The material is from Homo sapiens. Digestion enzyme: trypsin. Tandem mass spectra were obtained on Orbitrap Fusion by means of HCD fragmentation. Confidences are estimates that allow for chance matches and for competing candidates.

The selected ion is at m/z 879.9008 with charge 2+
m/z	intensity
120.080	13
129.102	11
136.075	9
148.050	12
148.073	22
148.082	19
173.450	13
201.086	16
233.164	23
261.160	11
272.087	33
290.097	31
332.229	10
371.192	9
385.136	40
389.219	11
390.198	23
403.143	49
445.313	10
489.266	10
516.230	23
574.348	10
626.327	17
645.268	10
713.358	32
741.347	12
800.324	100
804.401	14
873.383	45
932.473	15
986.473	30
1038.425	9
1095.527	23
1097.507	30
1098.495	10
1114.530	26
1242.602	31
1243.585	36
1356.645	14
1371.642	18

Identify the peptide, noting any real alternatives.
  (+42.01)-ASSDLEQLC(+57.02)SHVNEK, 0.99

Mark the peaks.
129.102: y1-18; 201.086: b2; 272.087: int SSD-18; 290.097: int SSD; 371.192: int LEQ; 385.136: b4-18; 390.198: y3; 403.143: b4; 489.266: y4; 516.230: b5; 626.327: y5; 645.268: b6; 713.358: y6; 873.383: y7; 986.473: y8; 1097.507: y9-17; 1114.530: y9; 1243.585: y10; 1356.645: y11

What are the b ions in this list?
b2, b4, b5 and b6.

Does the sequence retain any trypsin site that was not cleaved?
Missed cleavages: none.